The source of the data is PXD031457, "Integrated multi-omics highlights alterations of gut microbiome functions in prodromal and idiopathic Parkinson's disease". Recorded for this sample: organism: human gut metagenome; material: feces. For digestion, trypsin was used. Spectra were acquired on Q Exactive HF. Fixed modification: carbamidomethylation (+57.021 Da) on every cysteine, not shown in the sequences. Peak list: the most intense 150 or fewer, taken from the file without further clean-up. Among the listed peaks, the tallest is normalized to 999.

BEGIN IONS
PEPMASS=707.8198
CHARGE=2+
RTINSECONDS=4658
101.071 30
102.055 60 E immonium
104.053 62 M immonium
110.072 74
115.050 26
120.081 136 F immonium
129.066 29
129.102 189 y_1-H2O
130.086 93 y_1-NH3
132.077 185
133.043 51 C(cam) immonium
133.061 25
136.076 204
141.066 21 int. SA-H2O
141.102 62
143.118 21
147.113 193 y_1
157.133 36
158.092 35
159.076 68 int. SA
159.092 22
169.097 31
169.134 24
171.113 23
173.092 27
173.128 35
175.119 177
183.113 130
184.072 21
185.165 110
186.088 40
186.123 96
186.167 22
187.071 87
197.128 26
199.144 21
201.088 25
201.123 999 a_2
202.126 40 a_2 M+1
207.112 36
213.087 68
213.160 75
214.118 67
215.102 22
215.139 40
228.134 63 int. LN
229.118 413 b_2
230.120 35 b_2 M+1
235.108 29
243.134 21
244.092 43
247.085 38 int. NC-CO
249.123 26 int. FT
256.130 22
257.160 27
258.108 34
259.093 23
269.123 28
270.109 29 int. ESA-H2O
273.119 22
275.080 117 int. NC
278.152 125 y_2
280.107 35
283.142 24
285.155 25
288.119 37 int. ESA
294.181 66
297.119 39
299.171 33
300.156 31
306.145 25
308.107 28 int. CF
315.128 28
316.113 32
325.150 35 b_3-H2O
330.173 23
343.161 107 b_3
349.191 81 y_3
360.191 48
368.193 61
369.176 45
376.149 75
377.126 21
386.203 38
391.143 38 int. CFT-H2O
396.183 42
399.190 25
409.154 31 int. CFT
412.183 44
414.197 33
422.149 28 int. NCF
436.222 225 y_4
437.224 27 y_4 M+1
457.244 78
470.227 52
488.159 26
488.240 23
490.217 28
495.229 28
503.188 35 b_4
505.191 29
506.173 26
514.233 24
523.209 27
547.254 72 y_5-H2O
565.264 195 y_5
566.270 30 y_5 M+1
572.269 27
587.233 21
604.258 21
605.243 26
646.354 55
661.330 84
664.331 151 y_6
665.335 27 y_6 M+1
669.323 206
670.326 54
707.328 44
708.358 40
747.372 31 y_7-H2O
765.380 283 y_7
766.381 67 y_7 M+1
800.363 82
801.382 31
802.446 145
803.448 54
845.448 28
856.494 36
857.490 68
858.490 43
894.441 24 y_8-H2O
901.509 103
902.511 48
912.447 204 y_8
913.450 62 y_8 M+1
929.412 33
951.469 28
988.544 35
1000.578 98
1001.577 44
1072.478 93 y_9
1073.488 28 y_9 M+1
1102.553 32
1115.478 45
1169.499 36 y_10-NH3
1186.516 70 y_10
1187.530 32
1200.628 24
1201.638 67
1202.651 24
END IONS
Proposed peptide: DLNCFTVESAMK
Match confidence: 0.99
Close rivals: none close
Modified residues: only the fixed ones | Calculated monoisotopic mass: 1413.6268 Da | Intensity explained: 49% | Bonds covered: 10 of 11 | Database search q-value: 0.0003 | Order not fixed by the main ion series: D1-L2